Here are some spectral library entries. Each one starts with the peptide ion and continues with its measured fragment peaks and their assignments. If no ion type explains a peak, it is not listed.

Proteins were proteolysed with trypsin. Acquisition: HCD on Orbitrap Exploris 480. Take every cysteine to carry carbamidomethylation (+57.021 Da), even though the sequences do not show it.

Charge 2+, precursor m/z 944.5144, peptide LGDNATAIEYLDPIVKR
175.119 = 172 [y1], 286.139 = 35 [b3], 303.213 = 92 [y2],
400.182 = 64 [b4], 402.286 = 52 [y3], 443.222 = 53 [a5],
454.191 = 90 [b5-NH3], 471.216 = 139 [b5], 554.256 = 104 [b6-H2O],
555.245 = 68 [b6-NH3], 572.266 = 84 [b6], 612.419 = 999 [y5],
615.311 = 36 [a7], 625.295 = 154 [b7-H2O], 626.279 = 165 [b7-NH3],
643.305 = 190 [b7], 709.409 = 57 [y12++], 727.447 = 221 [y6],
738.379 = 54 [b8-H2O], 739.366 = 87 [b8-NH3], 756.388 = 120 [b8],
801.943 = 69 [y14++], 840.534 = 181 [y7], 859.451 = 38 [y15++],
859.959 = 44 [y15++ iso1], 867.426 = 33 [b9-H2O], 868.412 = 59 [b9-NH3],
885.433 = 88 [b9], 887.969 = 57 [y16++], 935.504 = 187 [prec-H2O++],
1003.593 = 427 [y8], 1031.469 = 37 [b10-NH3], 1048.494 = 59 [b10],
1114.634 = 45 [y9-H2O], 1132.636 = 773 [y9], 1161.587 = 42 [b11],
1245.720 = 553 [y10], 1276.605 = 135 [b12], 1316.758 = 445 [y11],
1417.806 = 397 [y12], 1488.838 = 73 [y13]
Confidence in the match: 99%

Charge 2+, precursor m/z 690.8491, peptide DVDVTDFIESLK
102.054 = 374 [imm(E)], 120.081 = 288 [imm(F)], 129.102 = 275 [y1-H2O],
147.112 = 109 [y1], 187.107 = 999 [a2], 215.102 = 460 [b2],
330.128 = 532 [b3], 347.229 = 109 [y3], 851.451 = 179 [y7],
952.493 = 650 [y8], 1051.563 = 168 [y9], 1166.588 = 424 [y10]
Confidence in the match: 99%

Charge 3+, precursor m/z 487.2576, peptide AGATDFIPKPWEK
101.071 = 257 [a2], 102.055 = 93 [imm(E)], 120.081 = 999 [imm(F)],
129.066 = 381 [b2], 129.102 = 634 [y1-H2O], 130.086 = 133 [y1-NH3],
147.113 = 318 [y1], 364.150 = 173 [internal-TDF], 392.721 = 92 [y6++],
559.285 = 342 [y4], 580.311 = 77 [y9++], 630.835 = 229 [y10++],
638.330 = 73 [internal-PKPWE], 666.355 = 78 [y11++], 694.864 = 167 [y12++],
784.435 = 865 [y6], 897.519 = 125 [y7]
Confidence in the match: 99%